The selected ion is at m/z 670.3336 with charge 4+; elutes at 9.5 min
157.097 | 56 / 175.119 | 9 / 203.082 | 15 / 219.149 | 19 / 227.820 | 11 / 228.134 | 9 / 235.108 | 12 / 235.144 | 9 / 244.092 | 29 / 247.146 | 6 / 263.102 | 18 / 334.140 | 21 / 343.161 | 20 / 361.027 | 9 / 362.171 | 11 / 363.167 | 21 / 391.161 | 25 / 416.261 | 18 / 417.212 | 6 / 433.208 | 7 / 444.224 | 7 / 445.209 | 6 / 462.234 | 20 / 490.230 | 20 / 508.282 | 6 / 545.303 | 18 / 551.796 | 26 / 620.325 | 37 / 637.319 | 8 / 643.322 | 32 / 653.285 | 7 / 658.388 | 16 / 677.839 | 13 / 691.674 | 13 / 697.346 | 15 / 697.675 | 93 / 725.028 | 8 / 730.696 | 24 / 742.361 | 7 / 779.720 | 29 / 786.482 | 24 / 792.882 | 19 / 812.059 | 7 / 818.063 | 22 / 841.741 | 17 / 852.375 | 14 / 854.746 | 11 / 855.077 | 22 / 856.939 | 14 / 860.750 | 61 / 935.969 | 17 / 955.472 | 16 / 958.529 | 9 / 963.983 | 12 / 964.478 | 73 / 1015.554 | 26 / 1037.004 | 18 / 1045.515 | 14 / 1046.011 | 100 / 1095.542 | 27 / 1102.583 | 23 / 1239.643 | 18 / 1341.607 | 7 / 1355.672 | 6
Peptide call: VGADFVYGGTKTENHSGGDKLEAVAR (almost certain, 99%)
PTMs: none | Molecular formula: C115H180N34O40 | Explained intensity: 42% | Cleavages seen: 16 of 25 | Neutral mass: 2677.305 Da | Residues whose order the peaks leave open: V1-G2, G8-K11, T12-N14, G18-D19, A23-A25
Fragment matches: b2 (157.097) | y1 (175.119) | b3 (228.134) | int(GAD) (244.092) | int(ADF) (334.140) | b4 (343.161) | int(DFV) (362.171) | int(GADF) (391.161) | y4 (416.261) | int(ADFV) (433.208) | a5 (462.234) | b5 (490.230) | y10^2+ (508.282) | y5 (545.303) | y11^2+ (551.796) | y12^2+ (620.325) | y6 (658.388) | y20^3+ (697.346) | y7 (786.482) | y19-NH3^2+ (955.472) | y9 (958.529) | y19^2+ (963.983) | y10 (1015.554) | y20-NH3^2+ (1037.004) | y20^2+ (1045.515) | b11 (1095.542) | y11 (1102.583) | y12 (1239.643)

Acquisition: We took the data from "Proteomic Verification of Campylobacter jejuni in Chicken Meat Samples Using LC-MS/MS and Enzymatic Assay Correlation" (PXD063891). Source organism: Campylobacter jejuni. Recorded for this sample: material: bacterial colonies isolated from retail chicken meat; medium: selective agar, microaerobic, 37 °C; extract: whole-cell lysate, in-gel trypsin digest. The enzyme used for digestion was trypsin. Run on Orbitrap Exploris 240.